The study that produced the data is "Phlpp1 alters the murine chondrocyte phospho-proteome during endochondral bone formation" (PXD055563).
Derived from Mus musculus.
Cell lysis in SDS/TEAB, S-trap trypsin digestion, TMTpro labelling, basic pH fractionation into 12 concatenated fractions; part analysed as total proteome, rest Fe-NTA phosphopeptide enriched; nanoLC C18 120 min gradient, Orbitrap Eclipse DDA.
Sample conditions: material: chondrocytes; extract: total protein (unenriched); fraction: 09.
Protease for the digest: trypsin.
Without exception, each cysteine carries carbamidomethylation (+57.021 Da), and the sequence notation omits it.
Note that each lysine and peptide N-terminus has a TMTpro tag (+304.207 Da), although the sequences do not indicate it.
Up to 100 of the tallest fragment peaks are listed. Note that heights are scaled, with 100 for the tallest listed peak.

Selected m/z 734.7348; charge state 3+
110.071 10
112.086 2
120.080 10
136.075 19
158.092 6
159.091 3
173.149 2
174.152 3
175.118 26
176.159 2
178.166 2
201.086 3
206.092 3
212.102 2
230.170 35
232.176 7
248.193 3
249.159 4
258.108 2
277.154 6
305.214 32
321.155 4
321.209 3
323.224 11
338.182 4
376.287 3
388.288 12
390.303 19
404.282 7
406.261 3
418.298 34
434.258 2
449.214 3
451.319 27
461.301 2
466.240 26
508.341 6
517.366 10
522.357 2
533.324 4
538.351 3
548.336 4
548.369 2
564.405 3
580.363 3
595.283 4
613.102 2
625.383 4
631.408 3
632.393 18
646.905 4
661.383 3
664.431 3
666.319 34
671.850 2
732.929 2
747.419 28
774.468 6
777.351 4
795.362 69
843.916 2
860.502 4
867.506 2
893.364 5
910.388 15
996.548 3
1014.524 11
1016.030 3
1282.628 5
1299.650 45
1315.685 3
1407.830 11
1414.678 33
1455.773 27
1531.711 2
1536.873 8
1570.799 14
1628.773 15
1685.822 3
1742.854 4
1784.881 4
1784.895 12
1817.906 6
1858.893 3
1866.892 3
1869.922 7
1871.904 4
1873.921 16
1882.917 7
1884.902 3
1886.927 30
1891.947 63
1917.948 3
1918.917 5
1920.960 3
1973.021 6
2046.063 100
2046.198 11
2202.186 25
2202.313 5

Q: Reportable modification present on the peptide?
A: No, nothing to report.

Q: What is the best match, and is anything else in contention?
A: IVDDLKDEAEQYR (99%)

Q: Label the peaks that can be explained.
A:
m/z 175.12: y1
m/z 338.18: y2
m/z 466.24: y3
m/z 595.28: y4
m/z 666.32: y5
m/z 795.36: y6
m/z 910.39: y7
m/z 671.85: y8^2
m/z 1455.77: y9
m/z 1570.80: y10
m/z 1685.82: y11
m/z 1784.90: y12
m/z 418.30: b1
m/z 517.37: b2
m/z 632.39: b3
m/z 747.42: b4
m/z 860.50: b5
m/z 646.91: b6^2
m/z 1407.83: b7
m/z 1536.87: b8
m/z 158.09: y1-NH3
m/z 321.16: y2-NH3
m/z 449.21: y3-NH3
m/z 777.35: y6-H2O
m/z 893.36: y7-NH3
m/z 390.30: a1
m/z 2202.19: precursor
m/z 112.09: imm R-NH3
m/z 136.08: imm Y
m/z 305.21: cleaved tag

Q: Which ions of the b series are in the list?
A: b1, b2, b3, b4, b5, b6, b7 and b8.

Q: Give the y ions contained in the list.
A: y1, y2, y3, y4, y5, y6, y7, y8, y9, y10, y11 and y12.

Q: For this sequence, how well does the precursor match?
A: From the calculated m/z, 734.7348, an error of 0.0 ppm follows.